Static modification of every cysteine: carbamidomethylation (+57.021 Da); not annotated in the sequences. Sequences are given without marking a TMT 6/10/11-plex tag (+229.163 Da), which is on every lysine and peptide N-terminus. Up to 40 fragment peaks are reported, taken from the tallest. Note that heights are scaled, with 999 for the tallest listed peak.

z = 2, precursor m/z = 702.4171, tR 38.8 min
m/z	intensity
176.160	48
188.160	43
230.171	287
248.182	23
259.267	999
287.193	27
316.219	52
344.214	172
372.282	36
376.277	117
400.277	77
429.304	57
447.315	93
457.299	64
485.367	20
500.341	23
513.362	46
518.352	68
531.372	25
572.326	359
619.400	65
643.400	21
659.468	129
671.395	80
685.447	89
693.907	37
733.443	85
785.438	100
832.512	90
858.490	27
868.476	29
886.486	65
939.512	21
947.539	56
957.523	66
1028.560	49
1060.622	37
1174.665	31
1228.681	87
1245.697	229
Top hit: NLDVNTAAK
Assignment confidence: firm, 99%
Error: +0.8 ppm
Share of listed intensity explained: 53%
Bonds covered: 8 of 8
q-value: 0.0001
From protein: Vegetative catalase (katA, P26901)
Position in protein: 223-231
Taxon: Bacillus subtilis
Measured neutral mass: 1402.820 Da
Order not shown by the fragments: none
Identified fragments:
230.171 → tag ion
316.219 → a1
344.214 → b1
376.277 → y1
429.304 → a2
447.315 → y2
457.299 → b2
500.341 → y3-H2O
518.352 → y3
572.326 → b3
619.400 → y4
643.400 → a4
671.395 → b4
693.907 → precursor-NH3(2+)
733.443 → y5
785.438 → b5
832.512 → y6
858.490 → a6
868.476 → b6-H2O
886.486 → b6
939.512 → b7-H2O
947.539 → y7
957.523 → b7
1028.560 → b8
1060.622 → y8

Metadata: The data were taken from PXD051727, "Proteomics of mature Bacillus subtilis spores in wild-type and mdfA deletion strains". Taxon: Bacillus subtilis PY79. Spores lysed in 8 M urea, reduced with TCEP, alkylated with chloroacetamide, digested with LysC and trypsin, C18 desalted, TMT10plex labelled, high-pH reversed-phase fractionated into 8 fractions; nano-UPLC C18 with Orbitrap Fusion Lumos HCD data-dependent acquisition. Sample details: strain: PY79; material: mature spores; extract: high pH reversed-phase peptide fraction; fraction: 4. Digestion was done with trypsin.